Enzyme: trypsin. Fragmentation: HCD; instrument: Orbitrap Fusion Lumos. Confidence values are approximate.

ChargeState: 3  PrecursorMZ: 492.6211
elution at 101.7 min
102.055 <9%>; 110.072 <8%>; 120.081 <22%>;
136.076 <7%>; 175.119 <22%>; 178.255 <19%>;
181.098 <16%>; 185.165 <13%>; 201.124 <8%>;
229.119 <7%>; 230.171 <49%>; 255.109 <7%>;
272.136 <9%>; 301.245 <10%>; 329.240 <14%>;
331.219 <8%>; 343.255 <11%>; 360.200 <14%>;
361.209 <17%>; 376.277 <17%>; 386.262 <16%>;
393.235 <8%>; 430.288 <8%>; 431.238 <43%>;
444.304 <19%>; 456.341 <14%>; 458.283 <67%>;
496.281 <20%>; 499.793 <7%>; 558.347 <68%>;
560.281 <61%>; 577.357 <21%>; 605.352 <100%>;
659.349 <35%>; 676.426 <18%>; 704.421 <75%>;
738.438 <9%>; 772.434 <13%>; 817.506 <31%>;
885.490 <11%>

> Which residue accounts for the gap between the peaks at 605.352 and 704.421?
Between the peaks lies a gap of 99.069, matching valine (V), for which the residue mass is 99.068.

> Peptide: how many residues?
The peptide is 11 residues long.

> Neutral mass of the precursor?
1474.841 Da, the result of (m/z minus 1.00728) times 3.

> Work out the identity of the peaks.
175.119 y1
360.200 y3
431.238 y4
560.281 y5
659.349 y6
772.434 y7
329.240 b1
458.283 b2
605.352 b3
704.421 b4
817.506 b5
272.136 y2-NH3
301.245 a1
430.288 a2
577.357 a3
676.426 a4
201.124 int(VE-CO)
229.119 int(VE)
102.055 immonium E
120.081 immonium F
230.171 cleaved tag

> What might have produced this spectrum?
(+229.16)-VEFVLVEAANR
Match confidence: 0.99

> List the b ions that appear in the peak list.
b1, b2, b3, b4 and b5.